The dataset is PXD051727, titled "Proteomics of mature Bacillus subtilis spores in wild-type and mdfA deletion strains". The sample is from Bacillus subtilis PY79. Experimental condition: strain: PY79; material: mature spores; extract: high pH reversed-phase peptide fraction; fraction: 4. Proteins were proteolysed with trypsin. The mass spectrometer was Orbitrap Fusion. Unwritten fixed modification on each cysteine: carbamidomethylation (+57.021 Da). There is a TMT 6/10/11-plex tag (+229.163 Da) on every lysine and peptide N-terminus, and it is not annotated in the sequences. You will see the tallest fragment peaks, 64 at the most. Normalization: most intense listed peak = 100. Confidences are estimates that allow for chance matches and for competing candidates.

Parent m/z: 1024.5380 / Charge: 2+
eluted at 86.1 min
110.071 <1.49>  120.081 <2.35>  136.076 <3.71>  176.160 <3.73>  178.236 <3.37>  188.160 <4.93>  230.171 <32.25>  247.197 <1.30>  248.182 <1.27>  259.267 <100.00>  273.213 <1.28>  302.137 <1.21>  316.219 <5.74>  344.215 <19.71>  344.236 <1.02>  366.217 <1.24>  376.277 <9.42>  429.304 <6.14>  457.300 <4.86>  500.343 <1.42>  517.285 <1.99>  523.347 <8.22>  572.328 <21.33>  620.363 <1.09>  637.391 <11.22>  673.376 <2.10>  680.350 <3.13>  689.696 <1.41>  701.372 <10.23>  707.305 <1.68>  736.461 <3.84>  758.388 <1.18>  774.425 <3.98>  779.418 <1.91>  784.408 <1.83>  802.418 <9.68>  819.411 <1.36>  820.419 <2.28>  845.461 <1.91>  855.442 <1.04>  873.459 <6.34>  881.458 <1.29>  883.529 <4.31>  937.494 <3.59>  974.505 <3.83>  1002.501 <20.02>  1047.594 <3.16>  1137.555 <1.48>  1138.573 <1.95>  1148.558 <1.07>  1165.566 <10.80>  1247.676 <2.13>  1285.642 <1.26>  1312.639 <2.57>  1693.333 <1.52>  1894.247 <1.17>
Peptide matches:
1) NIDETAEYFVNFK (99%)
Chemical formula: C89[13C]8H144N18[15N]2O28
Theoretical neutral mass: 2047.0668 Da
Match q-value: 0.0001
Protein match: UPF0111 protein YkaA (ykaA, O34454)
Protein positions: 19-31
Protein's organism: Bacillus subtilis
Observed mass: 2047.061 Da
Identified fragments:
230.171 → cleaved tag
572.328 → b3
1002.501 → b7
344.215 → b1
637.391 → y3
1165.566 → b8
701.372 → b4
802.418 → b5
376.277 → y1
523.347 → y2
873.459 → b6
429.304 → a2
316.219 → a1
457.300 → b2
883.529 → y5
774.425 → a5
736.461 → y4
974.505 → a7
136.076 → Imm-Y
1312.639 → b9
120.081 → Imm-F
673.376 → a4
845.461 → a6
784.408 → b5-H2O
302.137 → internal ETA
620.363 → y3-NH3
855.442 → b6-H2O